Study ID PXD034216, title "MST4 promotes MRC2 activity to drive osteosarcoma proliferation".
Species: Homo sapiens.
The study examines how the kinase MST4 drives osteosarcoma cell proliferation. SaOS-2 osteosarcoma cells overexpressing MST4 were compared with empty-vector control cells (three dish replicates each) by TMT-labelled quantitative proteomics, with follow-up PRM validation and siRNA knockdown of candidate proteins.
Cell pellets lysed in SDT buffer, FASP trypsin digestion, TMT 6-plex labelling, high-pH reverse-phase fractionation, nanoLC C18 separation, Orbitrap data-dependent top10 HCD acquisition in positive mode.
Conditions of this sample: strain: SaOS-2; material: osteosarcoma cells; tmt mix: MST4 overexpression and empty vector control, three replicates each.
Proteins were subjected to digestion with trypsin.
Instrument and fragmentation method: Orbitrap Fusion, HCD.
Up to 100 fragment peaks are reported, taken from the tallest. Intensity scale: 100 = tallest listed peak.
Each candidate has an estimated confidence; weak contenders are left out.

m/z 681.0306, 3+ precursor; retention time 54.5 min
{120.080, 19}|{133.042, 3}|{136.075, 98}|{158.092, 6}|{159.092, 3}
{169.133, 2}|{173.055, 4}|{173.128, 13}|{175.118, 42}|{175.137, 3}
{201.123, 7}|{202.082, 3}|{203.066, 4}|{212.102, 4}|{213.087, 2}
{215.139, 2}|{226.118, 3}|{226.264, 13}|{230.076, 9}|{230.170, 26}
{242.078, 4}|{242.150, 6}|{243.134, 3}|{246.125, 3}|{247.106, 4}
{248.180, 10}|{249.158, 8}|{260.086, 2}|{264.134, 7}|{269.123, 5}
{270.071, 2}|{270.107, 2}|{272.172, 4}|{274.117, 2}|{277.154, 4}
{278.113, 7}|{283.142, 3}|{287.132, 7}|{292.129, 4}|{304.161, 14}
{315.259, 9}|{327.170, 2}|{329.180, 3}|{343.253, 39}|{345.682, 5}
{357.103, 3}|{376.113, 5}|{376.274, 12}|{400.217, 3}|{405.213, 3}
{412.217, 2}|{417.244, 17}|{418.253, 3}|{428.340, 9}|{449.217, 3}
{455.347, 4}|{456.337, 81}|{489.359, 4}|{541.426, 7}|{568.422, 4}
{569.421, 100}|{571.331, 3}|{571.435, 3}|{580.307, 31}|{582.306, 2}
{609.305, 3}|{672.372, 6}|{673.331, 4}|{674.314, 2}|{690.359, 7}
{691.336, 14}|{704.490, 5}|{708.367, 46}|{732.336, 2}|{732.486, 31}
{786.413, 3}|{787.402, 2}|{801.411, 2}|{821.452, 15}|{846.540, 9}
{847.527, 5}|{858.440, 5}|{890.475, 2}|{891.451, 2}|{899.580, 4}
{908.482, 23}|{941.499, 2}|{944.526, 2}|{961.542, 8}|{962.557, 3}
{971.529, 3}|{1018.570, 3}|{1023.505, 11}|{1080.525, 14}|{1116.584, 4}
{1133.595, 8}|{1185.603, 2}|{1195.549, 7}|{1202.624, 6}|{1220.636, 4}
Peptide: [TMT6plex]-LILYNDGDSLQYIER [99%]
Mods: a TMT 6/10/11-plex tag on the N-terminus
Molecular formula: C89[13C]4H146N21[15N]O29
Calculated mass: 2040.0731 Da
Mass error: -1.5 ppm
Cleavages seen: 14 of 14
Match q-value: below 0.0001
Fragment assignments: 136.075 is immonium Y, 158.092 is y1-NH3, 173.055 is int DG, 173.128 is int SL-CO, 175.118 is y1, 201.123 is int SL, 202.082 is int ND-CO, 203.066 is int DS, 215.139 is int IE-CO, 230.076 is int ND, 230.170 is intact tag, 242.078 is int GDS-H2O, 242.150 is int LQ, 243.134 is int IE, 249.158 is int LY-CO, 260.086 is int GDS, 264.134 is int QY-CO, 277.154 is int LY, 278.113 is int YN, 287.132 is y2-NH3, 292.129 is int QY, 304.161 is y2, 315.259 is a1, 329.180 is int SLQ, 343.253 is b1, 345.682 is y5-H2O 2+, 400.217 is y3-NH3, 405.213 is int LQY, 417.244 is y3, 428.340 is a2, 456.337 is b2, 541.426 is a3, 569.421 is b3, 580.307 is y4, 690.359 is y5-H2O, 691.336 is y5-NH3, 704.490 is a4, 708.367 is y5, 732.486 is b4, 821.452 is y6, 890.475 is y7-H2O, 891.451 is y7-NH3, 908.482 is y7, 944.526 is b6-NH3, 961.542 is b6, 1018.570 is b7, 1023.505 is y8, 1080.525 is y9, 1116.584 is b8-NH3, 1133.595 is b8, 1195.549 is y10, 1202.624 is b9-H2O, 1220.636 is b9